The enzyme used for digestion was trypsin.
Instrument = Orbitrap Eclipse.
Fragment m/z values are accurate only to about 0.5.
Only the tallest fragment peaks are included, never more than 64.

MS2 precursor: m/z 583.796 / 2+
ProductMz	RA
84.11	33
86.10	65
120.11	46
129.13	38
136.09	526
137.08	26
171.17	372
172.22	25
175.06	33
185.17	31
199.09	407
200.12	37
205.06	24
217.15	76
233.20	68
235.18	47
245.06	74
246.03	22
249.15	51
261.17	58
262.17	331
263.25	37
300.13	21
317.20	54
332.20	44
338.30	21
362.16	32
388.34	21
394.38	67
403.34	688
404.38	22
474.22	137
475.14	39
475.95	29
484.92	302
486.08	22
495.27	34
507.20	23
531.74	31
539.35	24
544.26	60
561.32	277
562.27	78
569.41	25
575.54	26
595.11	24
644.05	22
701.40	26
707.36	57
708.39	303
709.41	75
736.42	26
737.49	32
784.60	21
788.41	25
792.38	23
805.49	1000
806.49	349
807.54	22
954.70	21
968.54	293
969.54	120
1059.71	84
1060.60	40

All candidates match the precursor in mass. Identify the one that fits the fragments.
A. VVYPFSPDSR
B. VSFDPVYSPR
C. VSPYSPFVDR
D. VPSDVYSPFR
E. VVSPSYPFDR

A (VVYPFSPDSR). Tally of matched b and y ions: 11 for A, 1 for B, 2 for C, 2 for D and 5 for E.

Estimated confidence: 0.99
Annotated peaks:
175.06	y1
262.17	y2
474.22	y4
561.32	y5
708.39	y6
805.49	y7
403.34	y7++
968.54	y8
484.92	y8++
199.09	b2
362.16	b3
544.26	y5-NH3
788.41	y7-NH3
171.17	a2
120.11	F immonium
136.09	Y immonium
475.14	y4 M+1
562.27	y5 M+1
709.41	y6 M+1
806.49	y7 M+1
969.54	y8 M+1